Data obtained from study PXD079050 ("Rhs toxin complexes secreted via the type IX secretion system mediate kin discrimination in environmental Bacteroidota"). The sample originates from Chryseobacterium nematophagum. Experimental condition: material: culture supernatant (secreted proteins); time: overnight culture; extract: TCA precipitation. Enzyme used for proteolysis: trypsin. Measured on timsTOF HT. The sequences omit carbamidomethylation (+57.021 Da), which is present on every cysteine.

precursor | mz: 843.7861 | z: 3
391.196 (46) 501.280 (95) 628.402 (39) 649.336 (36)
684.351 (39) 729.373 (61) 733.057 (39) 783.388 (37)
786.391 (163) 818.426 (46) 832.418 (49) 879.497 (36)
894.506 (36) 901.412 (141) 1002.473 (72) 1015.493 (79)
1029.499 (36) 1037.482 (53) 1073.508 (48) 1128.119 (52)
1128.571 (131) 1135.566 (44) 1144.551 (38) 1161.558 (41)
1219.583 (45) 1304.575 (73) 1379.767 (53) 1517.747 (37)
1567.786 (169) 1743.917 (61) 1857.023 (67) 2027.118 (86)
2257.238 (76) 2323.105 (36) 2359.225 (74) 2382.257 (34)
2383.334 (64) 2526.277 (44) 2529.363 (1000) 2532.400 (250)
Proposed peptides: {"VAYHEAGHATISWLVEHASPLLK": 0.90}
Chemical formula: C117H177N31O32
Calculated mass: 2528.3176 Da
Precursor error: +7.5 ppm
Cleavages seen: 6 of 22
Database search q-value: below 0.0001
Observed mass: 2528.336 Da
Peak labels:
ion	m/z
y21+	2359.225
y12+	1379.767
b10+	1037.482
b15++	818.426
b12-H2O+	1219.583
b21++	1135.566
y6+	628.402
y8+	894.506